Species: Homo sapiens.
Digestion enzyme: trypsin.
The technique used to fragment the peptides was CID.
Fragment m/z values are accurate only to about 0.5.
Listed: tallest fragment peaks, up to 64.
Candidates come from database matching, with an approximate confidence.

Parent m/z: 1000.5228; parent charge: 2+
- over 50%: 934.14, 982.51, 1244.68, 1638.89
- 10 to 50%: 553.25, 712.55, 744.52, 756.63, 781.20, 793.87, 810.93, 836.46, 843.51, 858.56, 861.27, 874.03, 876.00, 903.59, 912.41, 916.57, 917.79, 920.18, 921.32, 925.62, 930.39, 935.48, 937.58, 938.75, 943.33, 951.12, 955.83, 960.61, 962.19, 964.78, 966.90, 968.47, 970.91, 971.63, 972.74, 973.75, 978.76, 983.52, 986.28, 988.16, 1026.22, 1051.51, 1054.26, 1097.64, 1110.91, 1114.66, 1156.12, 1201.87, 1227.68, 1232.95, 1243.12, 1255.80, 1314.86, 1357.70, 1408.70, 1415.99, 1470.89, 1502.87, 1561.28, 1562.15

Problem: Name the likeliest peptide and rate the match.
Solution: VYVPALIFGQLLTSSNYD, 0.99

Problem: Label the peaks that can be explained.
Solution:
m/z 912.41: y8
m/z 1097.64: y10 +GQ
m/z 1244.68: y11 +F
m/z 1357.70: y12 +I
m/z 1470.89: y13 +L
m/z 1638.89: y15 +PA
m/z 756.63: b7
m/z 903.59: b8 +F
m/z 960.61: b9 +G
m/z 1201.87: b11 +QL
m/z 1314.86: b12 +L
m/z 1415.99: b13 +T
m/z 1502.87: b14 +S
m/z 1227.68: y11-NH3

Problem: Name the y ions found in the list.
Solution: y8, y10, y11, y12, y13 and y15.

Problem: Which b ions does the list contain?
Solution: b7, b8, b9, b11, b12, b13 and b14.

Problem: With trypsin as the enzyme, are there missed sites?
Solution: Count: 0.